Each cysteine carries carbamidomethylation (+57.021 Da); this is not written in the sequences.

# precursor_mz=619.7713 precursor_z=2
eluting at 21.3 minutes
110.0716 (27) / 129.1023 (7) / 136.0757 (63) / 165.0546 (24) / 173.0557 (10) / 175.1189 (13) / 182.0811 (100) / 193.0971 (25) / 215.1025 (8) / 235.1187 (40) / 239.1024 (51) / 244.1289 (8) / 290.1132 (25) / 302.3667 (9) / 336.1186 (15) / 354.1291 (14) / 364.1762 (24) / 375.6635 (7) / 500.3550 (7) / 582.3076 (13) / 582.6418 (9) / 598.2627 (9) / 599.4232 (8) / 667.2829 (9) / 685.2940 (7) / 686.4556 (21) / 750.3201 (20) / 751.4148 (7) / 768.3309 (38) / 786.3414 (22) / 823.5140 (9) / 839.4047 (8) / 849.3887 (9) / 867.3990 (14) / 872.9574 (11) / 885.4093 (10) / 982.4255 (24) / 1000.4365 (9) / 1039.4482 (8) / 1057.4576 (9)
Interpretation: HPFSESTVDGY
Probability correct: 0.99
Could also be: -
Elemental formula: C55H75N13O20
Calculated monoisotopic mass: 1237.5251 Da
Mass error: +2.4 ppm
Intensity explained: 68%
Bond coverage: 7 of 10
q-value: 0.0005
Protein: Uncharacterized protein (Q8RNN8)
Position in protein: 174-184
Precursor neutral mass: 1237.528 Da
Order not shown by the fragments: H1-P2, F3-E5
Fragment matches: 110.0716 [imm. H] | 136.0757 [imm. Y] | 173.0557 [int. DG] | 182.0811 [y1] | 215.1025 [int. VD] | 235.1187 [b2] | 239.1024 [y2] | 336.1186 [y3-H2O] | 354.1291 [y3] | 364.1762 [b3-H2O] | 598.2627 [b5] | 667.2829 [b6-H2O] | 685.2940 [b6] | 768.3309 [b7-H2O] | 786.3414 [b7] | 867.3990 [b8-H2O] | 885.4093 [b8] | 982.4255 [b9-H2O] | 1000.4365 [b9] | 1039.4482 [b10-H2O] | 1057.4576 [b10]

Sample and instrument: Sampled organism(s): Legionella pneumophila. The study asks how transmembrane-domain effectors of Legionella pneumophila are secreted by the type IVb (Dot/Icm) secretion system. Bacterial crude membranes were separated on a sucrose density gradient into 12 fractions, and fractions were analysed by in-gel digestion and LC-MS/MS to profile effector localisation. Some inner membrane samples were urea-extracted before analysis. Digest: trypsin. Acquisition details: instrument Q Exactive, fragmentation HCD.